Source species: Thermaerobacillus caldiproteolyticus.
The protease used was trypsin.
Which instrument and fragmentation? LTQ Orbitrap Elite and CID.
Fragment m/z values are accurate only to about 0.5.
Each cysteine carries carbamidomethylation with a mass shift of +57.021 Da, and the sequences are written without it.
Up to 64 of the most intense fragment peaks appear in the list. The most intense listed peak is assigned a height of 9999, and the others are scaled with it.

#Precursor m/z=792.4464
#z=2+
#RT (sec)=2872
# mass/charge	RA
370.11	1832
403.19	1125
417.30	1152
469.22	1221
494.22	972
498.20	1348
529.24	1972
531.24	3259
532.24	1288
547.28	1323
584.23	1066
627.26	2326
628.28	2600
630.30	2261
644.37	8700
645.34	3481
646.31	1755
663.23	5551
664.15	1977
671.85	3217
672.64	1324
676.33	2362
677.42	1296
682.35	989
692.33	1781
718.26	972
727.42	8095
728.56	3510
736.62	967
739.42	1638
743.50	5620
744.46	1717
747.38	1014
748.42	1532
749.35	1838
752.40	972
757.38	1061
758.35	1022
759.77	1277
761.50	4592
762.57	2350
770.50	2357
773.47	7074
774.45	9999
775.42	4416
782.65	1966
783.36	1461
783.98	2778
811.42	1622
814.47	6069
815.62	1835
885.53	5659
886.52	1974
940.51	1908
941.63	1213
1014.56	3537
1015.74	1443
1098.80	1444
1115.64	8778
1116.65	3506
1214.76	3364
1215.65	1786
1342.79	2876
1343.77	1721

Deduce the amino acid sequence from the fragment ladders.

The precursor m/z of 792.4464 at charge 2+ translates to a neutral mass of 1582.878 Da.

y series read C-terminus first; origin at water plus a proton (19.018):
y(n) 417.30: +398.28 = residues left unassigned
y(n) 531.24: +113.94 = N
y(n) 644.37: +113.13 = L/I
y(n) 743.50: +99.13 = V
y(n) 814.47: +70.97 = A
y(n) 885.53: +71.06 = A
y(n) 1014.56: +129.03 = E
y(n) 1115.64: +101.08 = T
y(n) 1214.76: +99.12 = V
y(n) 1342.79: +128.03 = K/Q
From the last y ion up to MH+: 241.10 = a gap that may be K/Q + L/I (this step gives no order)

The b-ion series, read from the N-terminus, with a start of 1.007 (one proton):
b(n) 370.11: +369.10 = residues left unassigned
b(n) 469.22: +99.11 = V
b(n) 770.50: +301.28 = a gap that may be D + W (this step gives no order)
b(n) 940.51: +170.01 = a gap that may be A + V, or G + L/I (this step gives no order)

So far the sequence reads [241.10](K/Q)VTEAAVLN[398.28], with masses in place of the unread parts. Mass does not tell L from I, so L stands for either.

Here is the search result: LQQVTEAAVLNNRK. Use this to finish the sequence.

241.10: LQ, 241.143 by calculation
398.28: NRK, 398.239 by calculation
Whole peptide: calculated 1582.879 Da, measured 1582.878.

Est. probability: 99%
Ions assigned: y10 (1115.64) | y5 (644.37) | y7 (814.47) | y8 (885.53) | y6 (743.50) | y9 (1014.56) | y10 13C (1116.65) | y5 13C (645.34) | y11 (1214.76) | y4 (531.24) | y12^2 (671.85) | y12 (1342.79) | b7 (770.50) | y8 13C (886.52) | b9 (940.51) | y7 13C (815.62) | b3 (370.11) | y11 13C (1215.65) | y12 13C (1343.77) | y6 13C (744.46) | prec-H2O^2 (783.36) | y9 13C (1015.74) | y4 13C (532.24) | b4 (469.22) | b9 13C (941.63) | y3 (417.30) | b6-NH3 (682.35) | b7-H2O (752.40)